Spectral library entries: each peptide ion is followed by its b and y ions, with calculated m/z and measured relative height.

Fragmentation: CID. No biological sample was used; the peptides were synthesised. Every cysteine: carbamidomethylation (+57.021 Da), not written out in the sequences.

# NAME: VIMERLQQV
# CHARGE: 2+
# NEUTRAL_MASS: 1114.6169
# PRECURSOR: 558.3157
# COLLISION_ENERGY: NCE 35
1) MZ = 213.160 int = 18.0 annotation = b2
2) MZ = 246.145 int = 19.0 annotation = y2
3) MZ = 344.200 int = 5.0 annotation = b3
4) MZ = 371.718 int = 2.0 annotation = b6^2
5) MZ = 374.203 int = 10.0 annotation = y3
6) MZ = 435.747 int = 4.0 annotation = b7^2
7) MZ = 452.239 int = 20.0 annotation = y7^2
8) MZ = 473.243 int = 3.0 annotation = b4
9) MZ = 487.287 int = 6.0 annotation = y4
10) MZ = 499.776 int = 100.0 annotation = b8^2
11) MZ = 508.781 int = 11.0 annotation = y8^2
12) MZ = 629.344 int = 7.0 annotation = b5
13) MZ = 643.389 int = 5.0 annotation = y5
14) MZ = 742.428 int = 22.0 annotation = b6
15) MZ = 772.431 int = 11.0 annotation = y6
16) MZ = 870.487 int = 56.0 annotation = b7
17) MZ = 903.472 int = 48.0 annotation = y7
18) MZ = 998.545 int = 3.0 annotation = b8
19) MZ = 1016.556 int = 1.0 annotation = y8

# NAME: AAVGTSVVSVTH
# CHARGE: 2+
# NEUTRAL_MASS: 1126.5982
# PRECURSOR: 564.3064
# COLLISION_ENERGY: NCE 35
1) MZ = 242.150 int = 14.3 annotation = b3
2) MZ = 257.124 int = 9.5 annotation = y2
3) MZ = 299.171 int = 9.5 annotation = b4
4) MZ = 356.193 int = 19.0 annotation = y3
5) MZ = 400.219 int = 16.7 annotation = b5
6) MZ = 443.225 int = 69.0 annotation = y4
7) MZ = 443.735 int = 14.3 annotation = y9^2
8) MZ = 487.251 int = 11.9 annotation = b6
9) MZ = 493.269 int = 100.0 annotation = y10^2
10) MZ = 528.788 int = 4.8 annotation = y11^2
11) MZ = 542.293 int = 78.6 annotation = y5
12) MZ = 586.320 int = 23.8 annotation = b7
13) MZ = 641.362 int = 33.3 annotation = y6
14) MZ = 685.388 int = 33.3 annotation = b8
15) MZ = 728.394 int = 47.6 annotation = y7
16) MZ = 772.420 int = 9.5 annotation = b9
17) MZ = 829.441 int = 21.4 annotation = y8
18) MZ = 886.463 int = 69.0 annotation = y9
19) MZ = 985.531 int = 9.5 annotation = y10

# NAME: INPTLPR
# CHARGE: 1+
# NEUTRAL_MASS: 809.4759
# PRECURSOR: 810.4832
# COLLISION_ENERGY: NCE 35
1) MZ = 228.134 int = 2.0 annotation = b2
2) MZ = 272.172 int = 30.0 annotation = y2
3) MZ = 325.187 int = 5.0 annotation = b3
4) MZ = 385.256 int = 16.0 annotation = y3
5) MZ = 426.235 int = 25.0 annotation = b4
6) MZ = 486.303 int = 3.0 annotation = y4
7) MZ = 539.319 int = 29.0 annotation = b5
8) MZ = 583.356 int = 100.0 annotation = y5
9) MZ = 636.372 int = 5.0 annotation = b6
10) MZ = 697.399 int = 8.0 annotation = y6

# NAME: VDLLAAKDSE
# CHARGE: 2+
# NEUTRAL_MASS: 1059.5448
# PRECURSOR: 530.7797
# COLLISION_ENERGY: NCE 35
1) MZ = 215.103 int = 7.0 annotation = b2
2) MZ = 235.092 int = 3.0 annotation = y2
3) MZ = 328.187 int = 28.0 annotation = b3
4) MZ = 350.119 int = 3.0 annotation = y3
5) MZ = 356.224 int = 2.0 annotation = b7^2
6) MZ = 367.190 int = 1.0 annotation = y7^2
7) MZ = 413.737 int = 23.0 annotation = b8^2
8) MZ = 423.732 int = 12.0 annotation = y8^2
9) MZ = 441.271 int = 26.0 annotation = b4
10) MZ = 457.253 int = 6.0 annotation = b9^2
11) MZ = 478.214 int = 23.0 annotation = y4
12) MZ = 481.245 int = 3.0 annotation = y9^2
13) MZ = 512.308 int = 47.0 annotation = b5
14) MZ = 549.251 int = 53.0 annotation = y5
15) MZ = 583.345 int = 12.0 annotation = b6
16) MZ = 620.289 int = 100.0 annotation = y6
17) MZ = 711.440 int = 4.0 annotation = b7
18) MZ = 733.373 int = 33.0 annotation = y7
19) MZ = 826.467 int = 7.0 annotation = b8
20) MZ = 846.457 int = 20.0 annotation = y8
21) MZ = 913.499 int = 14.0 annotation = b9
22) MZ = 961.484 int = 3.0 annotation = y9

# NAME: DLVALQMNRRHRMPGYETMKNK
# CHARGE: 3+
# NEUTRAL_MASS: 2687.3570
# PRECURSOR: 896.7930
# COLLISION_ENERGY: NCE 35
1) MZ = 399.224 int = 2.3 annotation = b4
2) MZ = 520.291 int = 2.3 annotation = y4
3) MZ = 599.330 int = 11.4 annotation = b10^2
4) MZ = 621.339 int = 9.1 annotation = y5
5) MZ = 667.859 int = 2.3 annotation = b11^2
6) MZ = 677.834 int = 2.3 annotation = y11^2
7) MZ = 745.910 int = 9.1 annotation = b12^2
8) MZ = 750.381 int = 2.3 annotation = y6
9) MZ = 771.407 int = 11.4 annotation = b7
10) MZ = 811.430 int = 52.3 annotation = b13^2
11) MZ = 824.414 int = 6.8 annotation = y13^2
12) MZ = 859.956 int = 11.4 annotation = b14^2
13) MZ = 885.450 int = 100.0 annotation = b8
14) MZ = 888.467 int = 20.5 annotation = b15^2
15) MZ = 913.445 int = 2.3 annotation = y7
16) MZ = 970.466 int = 9.1 annotation = y8
17) MZ = 1025.006 int = 4.5 annotation = y16^2
18) MZ = 1034.520 int = 29.6 annotation = b17^2
19) MZ = 1041.551 int = 6.8 annotation = b9
20) MZ = 1067.519 int = 18.2 annotation = y9
21) MZ = 1085.044 int = 6.8 annotation = b18^2
22) MZ = 1089.036 int = 4.5 annotation = y17^2
23) MZ = 1150.564 int = 20.5 annotation = b19^2
24) MZ = 1181.096 int = 4.5 annotation = y19^2
25) MZ = 1197.652 int = 15.9 annotation = b10
26) MZ = 1198.559 int = 6.8 annotation = y10
27) MZ = 1214.612 int = 29.6 annotation = b20^2
28) MZ = 1230.630 int = 2.3 annotation = y20^2
29) MZ = 1271.633 int = 9.1 annotation = b21^2
30) MZ = 1354.661 int = 2.3 annotation = y11
31) MZ = 1491.719 int = 2.3 annotation = y12

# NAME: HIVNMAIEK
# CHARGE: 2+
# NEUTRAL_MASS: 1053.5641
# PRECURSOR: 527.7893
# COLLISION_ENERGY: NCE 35
1) MZ = 251.150 int = 29.4 annotation = b2
2) MZ = 276.155 int = 5.9 annotation = y2
3) MZ = 350.219 int = 3.9 annotation = b3
4) MZ = 389.239 int = 3.9 annotation = y3
5) MZ = 464.262 int = 23.5 annotation = b4
6) MZ = 591.317 int = 2.0 annotation = y5
7) MZ = 595.302 int = 2.0 annotation = b5
8) MZ = 666.339 int = 11.8 annotation = b6
9) MZ = 705.360 int = 11.8 annotation = y6
10) MZ = 779.423 int = 11.8 annotation = b7
11) MZ = 804.428 int = 100.0 annotation = y7
12) MZ = 908.466 int = 11.8 annotation = b8
13) MZ = 917.512 int = 23.5 annotation = y8

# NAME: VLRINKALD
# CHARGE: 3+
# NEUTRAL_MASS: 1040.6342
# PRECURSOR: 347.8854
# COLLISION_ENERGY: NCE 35
1) MZ = 134.045 int = 2.0 annotation = y1
2) MZ = 185.134 int = 9.0 annotation = b3^2
3) MZ = 213.160 int = 3.0 annotation = b2
4) MZ = 415.248 int = 46.0 annotation = y7^2
5) MZ = 446.261 int = 2.0 annotation = y4
6) MZ = 454.806 int = 8.0 annotation = b8^2
7) MZ = 471.790 int = 100.0 annotation = y8^2

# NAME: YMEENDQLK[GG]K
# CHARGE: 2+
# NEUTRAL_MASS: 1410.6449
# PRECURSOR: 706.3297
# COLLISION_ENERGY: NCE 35
1) MZ = 295.111 int = 30.0 annotation = b2
2) MZ = 373.214 int = 3.0 annotation = y5^2
3) MZ = 389.251 int = 38.0 annotation = y2
4) MZ = 424.154 int = 21.0 annotation = b3
5) MZ = 430.235 int = 1.0 annotation = y6^2
6) MZ = 502.335 int = 35.0 annotation = y3
7) MZ = 553.196 int = 16.0 annotation = b4
8) MZ = 559.278 int = 60.0 annotation = y8^2
9) MZ = 624.798 int = 57.0 annotation = y9^2
10) MZ = 630.393 int = 42.0 annotation = y4
11) MZ = 633.277 int = 21.0 annotation = b9^2
12) MZ = 667.239 int = 15.0 annotation = b5
13) MZ = 745.420 int = 31.0 annotation = y5
14) MZ = 782.266 int = 23.0 annotation = b6
15) MZ = 859.463 int = 53.0 annotation = y6
16) MZ = 910.325 int = 5.0 annotation = b7
17) MZ = 988.506 int = 68.0 annotation = y7
18) MZ = 1023.409 int = 10.0 annotation = b8
19) MZ = 1117.548 int = 100.0 annotation = y8
20) MZ = 1248.589 int = 27.0 annotation = y9
21) MZ = 1265.547 int = 65.0 annotation = b9

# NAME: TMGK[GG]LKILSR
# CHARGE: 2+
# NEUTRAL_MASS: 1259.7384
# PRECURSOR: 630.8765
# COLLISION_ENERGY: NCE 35
1) MZ = 233.095 int = 2.0 annotation = b2
2) MZ = 262.151 int = 8.0 annotation = y2
3) MZ = 375.235 int = 20.0 annotation = y3
4) MZ = 486.322 int = 13.0 annotation = y7^2
5) MZ = 488.319 int = 34.0 annotation = y4
6) MZ = 500.305 int = 3.0 annotation = b8^2
7) MZ = 514.832 int = 100.0 annotation = y8^2
8) MZ = 532.255 int = 12.0 annotation = b4
9) MZ = 543.821 int = 4.0 annotation = b9^2
10) MZ = 580.353 int = 25.0 annotation = y9^2
11) MZ = 616.414 int = 30.0 annotation = y5
12) MZ = 645.339 int = 12.0 annotation = b5
13) MZ = 729.498 int = 35.0 annotation = y6
14) MZ = 773.434 int = 6.0 annotation = b6
15) MZ = 886.518 int = 13.0 annotation = b7
16) MZ = 971.636 int = 3.0 annotation = y7
17) MZ = 999.602 int = 7.0 annotation = b8
18) MZ = 1028.657 int = 19.0 annotation = y8
19) MZ = 1086.634 int = 4.0 annotation = b9

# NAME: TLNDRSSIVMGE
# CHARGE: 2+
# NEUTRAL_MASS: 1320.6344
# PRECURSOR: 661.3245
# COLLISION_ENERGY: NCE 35
1) MZ = 205.082 int = 13.0 annotation = y2
2) MZ = 215.139 int = 3.0 annotation = b2
3) MZ = 329.182 int = 3.0 annotation = b3
4) MZ = 336.122 int = 44.0 annotation = y3
5) MZ = 387.691 int = 2.0 annotation = b7^2
6) MZ = 435.191 int = 33.0 annotation = y4
7) MZ = 444.209 int = 2.0 annotation = b4
8) MZ = 493.767 int = 13.0 annotation = b9^2
9) MZ = 548.275 int = 5.0 annotation = y5
10) MZ = 554.259 int = 7.0 annotation = y10^2
11) MZ = 559.287 int = 48.0 annotation = b10^2
12) MZ = 587.798 int = 25.0 annotation = b11^2
13) MZ = 600.310 int = 3.0 annotation = b5
14) MZ = 610.801 int = 2.0 annotation = y11^2
15) MZ = 635.307 int = 5.0 annotation = y6
16) MZ = 687.342 int = 4.0 annotation = b6
17) MZ = 722.339 int = 3.0 annotation = y7
18) MZ = 774.374 int = 8.0 annotation = b7
19) MZ = 878.440 int = 2.0 annotation = y8
20) MZ = 887.458 int = 63.0 annotation = b8
21) MZ = 986.527 int = 100.0 annotation = b9
22) MZ = 1107.510 int = 15.0 annotation = y10
23) MZ = 1117.567 int = 20.0 annotation = b10
24) MZ = 1174.589 int = 2.0 annotation = b11

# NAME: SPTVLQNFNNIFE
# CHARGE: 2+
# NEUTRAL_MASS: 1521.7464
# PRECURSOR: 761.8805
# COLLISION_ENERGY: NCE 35
1) MZ = 295.129 int = 34.6 annotation = y2
2) MZ = 385.208 int = 5.8 annotation = b4
3) MZ = 408.213 int = 3.8 annotation = y3
4) MZ = 498.292 int = 11.5 annotation = b5
5) MZ = 522.256 int = 7.7 annotation = y4
6) MZ = 626.351 int = 13.5 annotation = b6
7) MZ = 636.299 int = 7.7 annotation = y5
8) MZ = 740.394 int = 100.0 annotation = b7
9) MZ = 783.367 int = 5.8 annotation = y6
10) MZ = 887.462 int = 11.5 annotation = b8
11) MZ = 897.410 int = 9.6 annotation = y7
12) MZ = 1001.505 int = 7.7 annotation = b9
13) MZ = 1025.469 int = 7.7 annotation = y8
14) MZ = 1115.548 int = 11.5 annotation = b10
15) MZ = 1138.553 int = 7.7 annotation = y9
16) MZ = 1228.632 int = 61.5 annotation = b11
17) MZ = 1375.700 int = 5.8 annotation = b12

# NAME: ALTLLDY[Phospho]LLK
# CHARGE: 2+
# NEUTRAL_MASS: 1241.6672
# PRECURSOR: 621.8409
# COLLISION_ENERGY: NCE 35
1) MZ = 185.128 int = 21.0 annotation = b2
2) MZ = 260.197 int = 30.0 annotation = y2
3) MZ = 286.176 int = 17.0 annotation = b3
4) MZ = 366.172 int = 3.0 annotation = y5^2
5) MZ = 373.281 int = 19.0 annotation = y3
6) MZ = 399.260 int = 30.0 annotation = b4
7) MZ = 422.714 int = 37.0 annotation = y6^2
8) MZ = 479.256 int = 4.0 annotation = y7^2
9) MZ = 512.344 int = 28.0 annotation = b5
10) MZ = 529.780 int = 100.0 annotation = y8^2
11) MZ = 586.322 int = 65.0 annotation = y9^2
12) MZ = 616.311 int = 17.0 annotation = y4
13) MZ = 627.371 int = 7.0 annotation = b6
14) MZ = 731.338 int = 64.0 annotation = y5
15) MZ = 844.422 int = 98.0 annotation = y6
16) MZ = 870.401 int = 6.0 annotation = b7
17) MZ = 957.506 int = 37.0 annotation = y7
18) MZ = 983.485 int = 35.0 annotation = b8
19) MZ = 1058.553 int = 26.0 annotation = y8
20) MZ = 1096.569 int = 63.0 annotation = b9

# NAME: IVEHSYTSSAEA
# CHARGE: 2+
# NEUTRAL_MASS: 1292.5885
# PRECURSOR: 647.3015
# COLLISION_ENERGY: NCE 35
1) MZ = 219.098 int = 5.0 annotation = y2
2) MZ = 290.135 int = 3.0 annotation = y3
3) MZ = 377.167 int = 4.0 annotation = y4
4) MZ = 464.199 int = 7.0 annotation = y5
5) MZ = 476.704 int = 3.0 annotation = y9^2
6) MZ = 479.261 int = 2.0 annotation = b4
7) MZ = 502.738 int = 3.0 annotation = b9^2
8) MZ = 538.256 int = 16.0 annotation = b10^2
9) MZ = 541.225 int = 2.0 annotation = y10^2
10) MZ = 565.246 int = 7.0 annotation = y6
11) MZ = 566.293 int = 4.0 annotation = b5
12) MZ = 590.759 int = 1.0 annotation = y11^2
13) MZ = 602.778 int = 100.0 annotation = b11^2
14) MZ = 728.310 int = 1.0 annotation = y7
15) MZ = 729.357 int = 12.0 annotation = b6
16) MZ = 830.404 int = 17.0 annotation = b7
17) MZ = 917.436 int = 12.0 annotation = b8
18) MZ = 952.401 int = 1.0 annotation = y9
19) MZ = 1004.468 int = 11.0 annotation = b9
20) MZ = 1075.505 int = 36.0 annotation = b10
21) MZ = 1081.443 int = 3.0 annotation = y10